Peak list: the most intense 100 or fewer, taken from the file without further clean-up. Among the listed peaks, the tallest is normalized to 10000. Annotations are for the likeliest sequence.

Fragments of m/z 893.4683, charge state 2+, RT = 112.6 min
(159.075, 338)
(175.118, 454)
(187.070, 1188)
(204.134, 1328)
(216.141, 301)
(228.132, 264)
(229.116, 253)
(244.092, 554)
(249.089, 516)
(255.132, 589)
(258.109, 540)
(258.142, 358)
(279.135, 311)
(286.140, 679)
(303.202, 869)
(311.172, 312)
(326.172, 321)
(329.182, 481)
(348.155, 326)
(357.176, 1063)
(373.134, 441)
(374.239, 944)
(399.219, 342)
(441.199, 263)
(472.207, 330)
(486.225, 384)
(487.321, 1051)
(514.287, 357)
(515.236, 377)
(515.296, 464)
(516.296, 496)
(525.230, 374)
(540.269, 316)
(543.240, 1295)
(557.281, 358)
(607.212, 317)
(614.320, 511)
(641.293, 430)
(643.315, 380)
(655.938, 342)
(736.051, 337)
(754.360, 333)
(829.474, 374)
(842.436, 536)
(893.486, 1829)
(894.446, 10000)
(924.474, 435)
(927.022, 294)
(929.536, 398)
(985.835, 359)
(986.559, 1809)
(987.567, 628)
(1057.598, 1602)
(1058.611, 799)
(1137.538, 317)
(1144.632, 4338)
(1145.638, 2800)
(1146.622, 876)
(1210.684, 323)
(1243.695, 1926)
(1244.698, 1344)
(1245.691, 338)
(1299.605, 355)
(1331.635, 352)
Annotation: 204.134 (y2 +GK) | 303.202 (y3 +V) | 374.239 (y4 +A) | 487.321 (y5 +L) | 929.536 (y10) | 986.559 (y11 +G) | 1057.598 (y12 +A) | 1144.632 (y13 +S) | 1243.695 (y14 +V) | 187.070 (b2 +GE) | 258.109 (b3 +A) | 373.134 (b4 +D) | 543.240 (b6 +GL) | 1299.605 (b15) | 525.230 (b6-H2O) | 159.075 (a2) | 228.132 (int GAV) | 244.092 (int ADG) | 258.142 (int VSA) | 286.140 (int DGL) | 329.182 (int TGAV) | 357.176 (int ADGL) | 987.567 (y11+i) | 1145.638 (y13+i) | 1244.698 (y14+i) | 1245.691 (y14+2i)
Proposed sequence: GEADGLVSAGNTGAVLAVGK
Confidence: very strong
Competing matches: none
Mods: none; Elemental formula: C75H128N22O28; Precursor mass error: -2.7 ppm; Share of listed intensity explained: 51%; Measured neutral mass: 1784.922 Da

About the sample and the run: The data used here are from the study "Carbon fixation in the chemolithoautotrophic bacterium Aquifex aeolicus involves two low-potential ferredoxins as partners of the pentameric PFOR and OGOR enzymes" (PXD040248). Organism of origin: Aquifex aeolicus. Sample conditions: strain: VF5; material: cells; medium: SME mineral medium with thiosulfate under H2/CO2; time: late exponential phase; extract: total protein extract (5% SDS), S-Trap digestion. Digestion enzyme: trypsin. Setup: Q Exactive, HCD.